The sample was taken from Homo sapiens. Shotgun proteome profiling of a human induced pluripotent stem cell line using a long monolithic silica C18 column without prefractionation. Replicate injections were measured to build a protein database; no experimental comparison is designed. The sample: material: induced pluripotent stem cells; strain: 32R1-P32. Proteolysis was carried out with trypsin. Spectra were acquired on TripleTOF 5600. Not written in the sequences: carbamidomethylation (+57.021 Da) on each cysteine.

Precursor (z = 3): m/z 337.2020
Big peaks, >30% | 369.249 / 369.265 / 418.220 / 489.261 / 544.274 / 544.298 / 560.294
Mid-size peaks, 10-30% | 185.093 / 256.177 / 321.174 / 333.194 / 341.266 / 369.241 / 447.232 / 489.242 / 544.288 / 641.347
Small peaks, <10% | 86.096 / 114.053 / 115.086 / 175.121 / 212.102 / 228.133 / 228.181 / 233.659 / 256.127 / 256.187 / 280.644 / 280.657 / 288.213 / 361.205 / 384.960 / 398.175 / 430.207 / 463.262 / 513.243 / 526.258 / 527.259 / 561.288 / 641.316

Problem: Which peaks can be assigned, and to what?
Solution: y2 +WK (333.194), y3 +N (447.232), y4 +P (544.288), y5 +P (641.347), y5²⁺ (321.174), b2 +RV (256.177), b3 +L (369.265), b4²⁺ +P (233.659), y3-NH3 (430.207), y4-NH3 (527.259), a2 (228.181), a3 (341.266), L/I immonium (86.096)

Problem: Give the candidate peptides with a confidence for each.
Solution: RVLPPNWK (confident, 99%)

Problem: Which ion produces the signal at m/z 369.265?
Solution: m/z 369.265 is b3: the first 3 residues (RVL), charge 1+.

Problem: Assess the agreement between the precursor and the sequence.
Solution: Calculated m/z 337.2029 implies an error of -2.7 ppm.